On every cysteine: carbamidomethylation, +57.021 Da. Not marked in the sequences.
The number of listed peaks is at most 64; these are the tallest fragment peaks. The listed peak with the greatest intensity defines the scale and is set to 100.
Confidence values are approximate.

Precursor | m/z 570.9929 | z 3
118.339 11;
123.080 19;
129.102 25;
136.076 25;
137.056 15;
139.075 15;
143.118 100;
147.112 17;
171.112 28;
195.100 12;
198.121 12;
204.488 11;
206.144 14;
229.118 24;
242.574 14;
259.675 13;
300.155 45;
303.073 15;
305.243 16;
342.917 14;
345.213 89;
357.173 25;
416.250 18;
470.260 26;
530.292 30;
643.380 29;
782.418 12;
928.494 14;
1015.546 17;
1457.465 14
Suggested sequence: GIIDAILSGDILNAPTK
P(correct): 99%
Theoretical neutral mass: 1709.9564 Da | Precursor mass error: +0.3 ppm | Explained intensity: 65% | Backbone bonds with an ion: 9 of 16 | Measured neutral mass: 1709.957 Da | Order not shown by the fragments: G1-I2, I3-A5, G9-I11, P15-T16
Peak labels: y1-H2O at 129.102 | a2 at 143.118 | y1 at 147.112 | b2 at 171.112 | internal-ID at 229.118 | internal-IDA at 300.155 | y3 at 345.213 | y4 at 416.250 | b5 at 470.260 | y5 at 530.292 | y6 at 643.380 | y9 at 928.494 | y10 at 1015.546

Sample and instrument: Sample conditions: organism: human gut metagenome; material: feces. Proteolytic enzyme: trypsin. Instrument used: Q Exactive HF.